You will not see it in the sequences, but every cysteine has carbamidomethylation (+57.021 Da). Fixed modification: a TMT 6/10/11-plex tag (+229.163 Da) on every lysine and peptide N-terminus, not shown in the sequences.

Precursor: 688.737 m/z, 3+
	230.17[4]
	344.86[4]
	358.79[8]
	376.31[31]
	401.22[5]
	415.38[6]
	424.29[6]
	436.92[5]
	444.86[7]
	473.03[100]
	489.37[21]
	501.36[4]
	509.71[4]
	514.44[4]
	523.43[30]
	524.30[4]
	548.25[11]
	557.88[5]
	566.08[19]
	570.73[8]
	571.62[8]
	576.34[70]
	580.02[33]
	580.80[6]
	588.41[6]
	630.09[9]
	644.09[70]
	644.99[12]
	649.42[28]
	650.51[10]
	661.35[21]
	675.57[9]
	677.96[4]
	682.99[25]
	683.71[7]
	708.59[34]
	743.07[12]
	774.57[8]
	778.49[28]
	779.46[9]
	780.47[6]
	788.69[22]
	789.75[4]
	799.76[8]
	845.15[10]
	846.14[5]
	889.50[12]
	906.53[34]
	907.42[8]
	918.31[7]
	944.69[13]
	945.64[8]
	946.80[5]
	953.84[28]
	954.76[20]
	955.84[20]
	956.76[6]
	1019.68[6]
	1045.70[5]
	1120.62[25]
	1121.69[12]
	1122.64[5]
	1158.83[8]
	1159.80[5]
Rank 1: KELDTIQECIK (0.99)
PTMs: only the fixed ones; Monoisotopic mass: 2063.1905 Da; Matched intensity: 63%; Backbone bonds with an ion: 9 of 10; Taxon: Homo sapiens; Order not shown by the fragments: K1-E2
Labelled peaks:
	230.17[4] <none>
	344.86[4] <none>
	358.79[8] <b2^2+>
	376.31[31] <y1>
	401.22[5] <none>
	415.38[6] <b3^2+>
	424.29[6] <none>
	436.92[5] <none>
	444.86[7] <y5-H2O^2+>
	473.03[100] <b4^2+>
	489.37[21] <y2>
	501.36[4] <y6-H2O^2+>
	509.71[4] <none>
	514.44[4] <b5-H2O^2+>
	523.43[30] <b5^2+>
	524.30[4] <none>
	548.25[11] <none>
	557.88[5] <none>
	566.08[19] <none>
	570.73[8] <none>
	571.62[8] <none>
	576.34[70] <none>
	580.02[33] <b6^2+>
	580.80[6] <none>
	588.41[6] <none>
	630.09[9] <none>
	644.09[70] <b7^2+>
	644.99[12] <none>
	649.42[28] <y3>
	650.51[10] <y3 13C>
	661.35[21] <none>
	675.57[9] <none>
	677.96[4] <none>
	682.99[25] <parent-H2O^3+>
	683.71[7] <none>
	708.59[34] <b8^2+>
	743.07[12] <none>
	774.57[8] <none>
	778.49[28] <y4>
	779.46[9] <y4 13C>
	780.47[6] <none>
	788.69[22] <b9^2+>
	789.75[4] <none>
	799.76[8] <none>
	845.15[10] <b10^2+>
	846.14[5] <none>
	889.50[12] <y5-NH3>
	906.53[34] <y5>
	907.42[8] <y5 13C>
	918.31[7] <none>
	944.69[13] <b4>
	945.64[8] <b4 13C>
	946.80[5] <none>
	953.84[28] <none>
	954.76[20] <none>
	955.84[20] <none>
	956.76[6] <none>
	1019.68[6] <y6>
	1045.70[5] <b5>
	1120.62[25] <y7>
	1121.69[12] <y7 13C>
	1122.64[5] <none>
	1158.83[8] <b6>
	1159.80[5] <b6 13C>

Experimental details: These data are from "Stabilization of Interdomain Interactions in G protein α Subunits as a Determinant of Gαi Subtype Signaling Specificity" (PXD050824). Sample from Homo sapiens. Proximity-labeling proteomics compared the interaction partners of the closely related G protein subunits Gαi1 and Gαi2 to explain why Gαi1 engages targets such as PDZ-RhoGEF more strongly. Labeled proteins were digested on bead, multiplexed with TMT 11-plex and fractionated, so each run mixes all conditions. Cleaved with trypsin. The peptide ions were fragmented by CID; the mass spectrometer was Orbitrap Fusion. Fragment m/z values are accurate only to about 0.5.